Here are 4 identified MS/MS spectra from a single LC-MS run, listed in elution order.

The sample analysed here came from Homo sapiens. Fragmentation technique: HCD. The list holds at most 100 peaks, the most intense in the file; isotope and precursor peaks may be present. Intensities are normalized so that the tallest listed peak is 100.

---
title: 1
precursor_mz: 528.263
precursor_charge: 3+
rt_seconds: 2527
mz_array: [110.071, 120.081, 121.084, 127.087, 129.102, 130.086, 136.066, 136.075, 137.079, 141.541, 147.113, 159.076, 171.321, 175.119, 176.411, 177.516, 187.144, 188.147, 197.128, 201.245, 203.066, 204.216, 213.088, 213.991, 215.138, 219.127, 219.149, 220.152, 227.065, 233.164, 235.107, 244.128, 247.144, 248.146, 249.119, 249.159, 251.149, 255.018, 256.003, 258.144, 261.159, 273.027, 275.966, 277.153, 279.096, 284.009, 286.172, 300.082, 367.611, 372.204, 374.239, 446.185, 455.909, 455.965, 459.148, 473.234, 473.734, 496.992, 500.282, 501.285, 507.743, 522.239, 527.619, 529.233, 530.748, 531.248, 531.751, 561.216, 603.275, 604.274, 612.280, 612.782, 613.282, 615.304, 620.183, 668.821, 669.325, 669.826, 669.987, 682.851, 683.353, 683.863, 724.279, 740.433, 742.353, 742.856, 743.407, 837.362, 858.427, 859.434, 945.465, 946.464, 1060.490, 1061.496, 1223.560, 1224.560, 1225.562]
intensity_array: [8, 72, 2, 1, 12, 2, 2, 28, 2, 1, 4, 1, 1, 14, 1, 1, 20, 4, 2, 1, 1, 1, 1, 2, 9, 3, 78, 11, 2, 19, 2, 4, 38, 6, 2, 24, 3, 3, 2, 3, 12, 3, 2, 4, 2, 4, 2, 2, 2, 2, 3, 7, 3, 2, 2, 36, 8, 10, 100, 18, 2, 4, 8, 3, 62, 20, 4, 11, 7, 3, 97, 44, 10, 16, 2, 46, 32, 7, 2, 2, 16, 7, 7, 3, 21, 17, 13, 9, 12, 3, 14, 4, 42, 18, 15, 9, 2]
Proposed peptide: VFIYN[+0.9840]SDKDPVER
Posterior probability: 0.99
PTMs: deamidation on N5
Backbone bonds with an ion: 10 of 12
Identified fragments: y1 at 175.119; y4 at 500.282; y5 at 615.304; y6 at 743.407; y6(2+) at 372.204; y7 at 858.427; y8 at 945.465; y8(2+) at 473.234; y9 at 1060.490; y9(2+) at 530.748; y10 at 1223.560; y10(2+) at 612.280; y11(2+) at 668.821; y12(2+) at 742.353; b2 at 247.144; y9-NH3(2+) at 522.239; y10-H2O(2+) at 603.275; a2 at 219.149; int(PV) at 197.128; int(N[+0.9840]S) at 203.066; int(DP) at 213.088; int(FI-CO) at 233.164; int(DK) at 244.128; int(IY-CO) at 249.159; int(FI) at 261.159; int(IY) at 277.153; int(YN[+0.9840]) at 279.096; int(N[+0.9840]SDK) at 446.185; imm. F at 120.081; imm. Y at 136.075; imm. F isotope at 121.084; imm. Y isotope at 137.079; a2 isotope at 220.152; b2 isotope at 248.146; y8(2+) isotope at 473.734; y4 isotope at 501.285; y9(2+) isotope at 531.248; y9(2+) 2nd isotope at 531.751; y10(2+) isotope at 612.782; y10(2+) 2nd isotope at 613.282; y11(2+) isotope at 669.325; y11(2+) 2nd isotope at 669.826; y12(2+) isotope at 742.856; y7 isotope at 859.434; y8 isotope at 946.464; y9 isotope at 1061.496; y10 isotope at 1224.560; y10 2nd isotope at 1225.562

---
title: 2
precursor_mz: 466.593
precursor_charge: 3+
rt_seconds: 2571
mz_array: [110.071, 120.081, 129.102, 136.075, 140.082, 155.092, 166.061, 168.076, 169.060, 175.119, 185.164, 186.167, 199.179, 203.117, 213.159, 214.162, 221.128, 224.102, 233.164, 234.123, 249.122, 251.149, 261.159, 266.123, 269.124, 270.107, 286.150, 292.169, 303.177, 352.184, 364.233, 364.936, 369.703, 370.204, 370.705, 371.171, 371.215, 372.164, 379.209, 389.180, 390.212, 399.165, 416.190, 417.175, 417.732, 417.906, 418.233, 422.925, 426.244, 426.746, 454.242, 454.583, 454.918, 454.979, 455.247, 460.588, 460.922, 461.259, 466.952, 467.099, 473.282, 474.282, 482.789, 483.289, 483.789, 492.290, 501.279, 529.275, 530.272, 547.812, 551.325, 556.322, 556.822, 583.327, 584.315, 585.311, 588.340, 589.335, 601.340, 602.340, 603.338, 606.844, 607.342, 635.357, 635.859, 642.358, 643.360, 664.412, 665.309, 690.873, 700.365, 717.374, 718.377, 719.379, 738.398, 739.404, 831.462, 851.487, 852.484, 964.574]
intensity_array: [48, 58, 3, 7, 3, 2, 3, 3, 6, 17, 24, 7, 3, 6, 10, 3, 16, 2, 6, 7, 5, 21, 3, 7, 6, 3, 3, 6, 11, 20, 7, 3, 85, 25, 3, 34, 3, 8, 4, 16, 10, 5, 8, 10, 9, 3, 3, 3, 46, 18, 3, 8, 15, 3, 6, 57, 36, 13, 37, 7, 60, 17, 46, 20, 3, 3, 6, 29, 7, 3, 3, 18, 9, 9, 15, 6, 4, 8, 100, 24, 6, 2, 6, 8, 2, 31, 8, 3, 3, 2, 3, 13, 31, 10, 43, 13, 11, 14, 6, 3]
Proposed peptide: QGTFLLHQGIQR
Posterior probability: 0.99
PTMs: none
Backbone bonds with an ion: 10 of 11
Identified fragments: y1 at 175.119; y2 at 303.177; y4 at 473.282; y5 at 601.340; y6 at 738.398; y6(2+) at 369.703; y7 at 851.487; y7(2+) at 426.244; y8 at 964.574; y8(2+) at 482.789; y9(2+) at 556.322; y9(3+) at 371.215; y10(2+) at 606.844; y11(2+) at 635.357; y2-NH3 at 286.150; y5-NH3 at 584.315; y7-NH3(2+) at 417.732; y9-NH3(2+) at 547.812; b2-H2O at 168.076; b2-NH3 at 169.060; b3-H2O at 269.124; b3-NH3 at 270.107; b4-H2O at 416.190; b4-NH3 at 417.175; b5-H2O at 529.275; b6-H2O at 642.358; b7-H2O(2+) at 390.212; b8-H2O(2+) at 454.242; p-H2O(3+) at 460.588; int(TF-CO) at 221.128; int(FL-CO) at 233.164; int(TF) at 249.122; int(LH) at 251.149; int(FL) at 261.159; int(HQ) at 266.123; int(LLH) at 364.233; int(LHQ) at 379.209; int(LLHQ) at 492.290; imm. H at 110.071; imm. F at 120.081; y6(2+) isotope at 370.204; y6(2+) 2nd isotope at 370.705; y7-NH3(2+) isotope at 418.233; y7(2+) isotope at 426.746; p-H2O(3+) isotope at 460.922; p-H2O(3+) 2nd isotope at 461.259; y4 isotope at 474.282; y8(2+) isotope at 483.289; y8(2+) 2nd isotope at 483.789; y9(2+) isotope at 556.822; y5 isotope at 602.340; y5 2nd isotope at 603.338; y11(2+) isotope at 635.859; b6-H2O isotope at 643.360; y6 isotope at 739.404; y7 isotope at 852.484

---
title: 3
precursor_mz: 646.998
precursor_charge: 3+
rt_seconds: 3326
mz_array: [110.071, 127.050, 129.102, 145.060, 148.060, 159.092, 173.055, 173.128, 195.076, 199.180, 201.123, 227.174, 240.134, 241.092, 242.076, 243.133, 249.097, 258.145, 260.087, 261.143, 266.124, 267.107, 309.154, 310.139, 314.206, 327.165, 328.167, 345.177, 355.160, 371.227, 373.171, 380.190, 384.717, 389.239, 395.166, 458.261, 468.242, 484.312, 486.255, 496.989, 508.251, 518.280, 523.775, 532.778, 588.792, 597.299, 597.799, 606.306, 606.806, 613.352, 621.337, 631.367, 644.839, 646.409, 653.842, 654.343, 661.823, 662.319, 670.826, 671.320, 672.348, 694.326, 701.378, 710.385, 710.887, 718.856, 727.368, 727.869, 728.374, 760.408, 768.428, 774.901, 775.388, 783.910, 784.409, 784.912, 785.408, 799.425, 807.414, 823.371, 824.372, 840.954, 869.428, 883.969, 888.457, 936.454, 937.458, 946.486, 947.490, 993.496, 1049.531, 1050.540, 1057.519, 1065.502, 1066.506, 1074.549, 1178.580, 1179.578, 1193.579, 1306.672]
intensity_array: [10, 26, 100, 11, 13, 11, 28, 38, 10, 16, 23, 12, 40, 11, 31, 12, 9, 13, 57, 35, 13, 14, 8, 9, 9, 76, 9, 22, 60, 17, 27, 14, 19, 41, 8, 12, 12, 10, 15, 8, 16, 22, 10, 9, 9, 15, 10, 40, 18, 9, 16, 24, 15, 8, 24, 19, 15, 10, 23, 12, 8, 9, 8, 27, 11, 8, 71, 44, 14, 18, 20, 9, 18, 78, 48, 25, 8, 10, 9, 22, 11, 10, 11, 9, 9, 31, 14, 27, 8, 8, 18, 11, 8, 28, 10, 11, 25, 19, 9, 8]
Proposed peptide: GDSLILEHQWELEKLE
Posterior probability: 0.99
PTMs: none
Backbone bonds with an ion: 14 of 15
Identified fragments: y1 at 148.060; y2 at 261.143; y3 at 389.239; y4 at 518.280; y5 at 631.367; y6 at 760.408; y7 at 946.486; y8 at 1074.549; y9(2+) at 606.306; y10(2+) at 670.826; y11(2+) at 727.368; y12(2+) at 783.910; y14(2+) at 883.969; b2 at 173.055; b3 at 260.087; b4 at 373.171; b5 at 486.255; b9 at 993.496; y2-H2O at 243.133; y3-H2O at 371.227; y5-H2O at 613.352; y8-NH3 at 1057.519; y9-H2O(2+) at 597.299; y10-H2O(2+) at 661.823; y11-NH3(2+) at 718.856; y12-H2O(2+) at 774.901; b3-H2O at 242.076; b4-H2O at 355.160; b5-H2O at 468.242; a2 at 145.060; a4 at 345.177; a5 at 458.261; int(SL-CO) at 173.128; int(LI-CO) at 199.180; int(SL) at 201.123; int(LI) at 227.174; int(EK-H2O) at 240.134; int(EH-H2O) at 249.097; int(EK) at 258.145; int(HQ) at 266.124; int(EH) at 267.107; int(SLI) at 314.206; int(LEH) at 380.190; int(EHQ) at 395.166; int(LEKL) at 484.312; int(LEHQ) at 508.251; imm. H at 110.071; imm. W at 159.092; y9-H2O(2+) isotope at 597.799; y9(2+) isotope at 606.806; y10-H2O(2+) isotope at 662.319; y11(2+) isotope at 727.869; y11(2+) 2nd isotope at 728.374; y12(2+) isotope at 784.409; y12(2+) 2nd isotope at 784.912; y12(2+) 3rd isotope at 785.408; y7 isotope at 947.490

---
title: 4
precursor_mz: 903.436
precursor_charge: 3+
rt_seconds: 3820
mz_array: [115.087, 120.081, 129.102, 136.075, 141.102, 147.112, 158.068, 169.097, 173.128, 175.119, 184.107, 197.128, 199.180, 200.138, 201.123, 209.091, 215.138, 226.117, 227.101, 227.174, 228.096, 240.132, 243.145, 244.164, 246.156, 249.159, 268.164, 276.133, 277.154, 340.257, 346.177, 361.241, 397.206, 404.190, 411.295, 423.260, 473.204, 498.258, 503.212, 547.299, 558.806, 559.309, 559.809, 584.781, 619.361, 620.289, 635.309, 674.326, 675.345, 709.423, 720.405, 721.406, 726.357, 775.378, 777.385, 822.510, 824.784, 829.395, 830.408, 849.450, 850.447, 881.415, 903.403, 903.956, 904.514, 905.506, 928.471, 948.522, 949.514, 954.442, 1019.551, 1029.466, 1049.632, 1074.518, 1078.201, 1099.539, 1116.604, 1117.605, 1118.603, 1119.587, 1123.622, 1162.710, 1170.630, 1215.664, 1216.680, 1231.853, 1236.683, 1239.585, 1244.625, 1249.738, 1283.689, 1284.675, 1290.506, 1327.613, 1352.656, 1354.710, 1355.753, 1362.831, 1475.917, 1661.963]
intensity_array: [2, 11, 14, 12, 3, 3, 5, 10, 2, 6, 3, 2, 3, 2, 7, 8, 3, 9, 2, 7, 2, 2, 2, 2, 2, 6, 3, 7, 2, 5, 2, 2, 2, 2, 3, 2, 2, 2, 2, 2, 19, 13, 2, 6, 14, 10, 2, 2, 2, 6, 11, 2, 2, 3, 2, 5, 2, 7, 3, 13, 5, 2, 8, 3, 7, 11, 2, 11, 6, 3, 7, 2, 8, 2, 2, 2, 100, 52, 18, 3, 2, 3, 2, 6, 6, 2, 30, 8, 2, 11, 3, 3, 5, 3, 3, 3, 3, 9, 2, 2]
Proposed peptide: [+43.0058]-SSPC[+57.0215]PEFEQFQIVPAVETPYLAR
Posterior probability: 0.90
PTMs: carbamylation on the N-terminus and carbamidomethylation on C4
Backbone bonds with an ion: 9 of 22
Identified fragments: y1 at 175.119; y2 at 246.156; y5 at 619.361; y6 at 720.405; y7 at 849.450; y8 at 948.522; y9 at 1019.551; y10 at 1116.604; y10(2+) at 558.806; y11 at 1215.664; int(VPA) at 268.164; int(PAVE) at 397.206; int(QFQ) at 404.190; int(PAVET) at 498.258; int(PEFE) at 503.212; imm. F at 120.081; imm. Y at 136.075; y10(2+) isotope at 559.309; y10(2+) 2nd isotope at 559.809; y6 isotope at 721.406; y7 isotope at 850.447; y10 isotope at 1117.605; y10 2nd isotope at 1118.603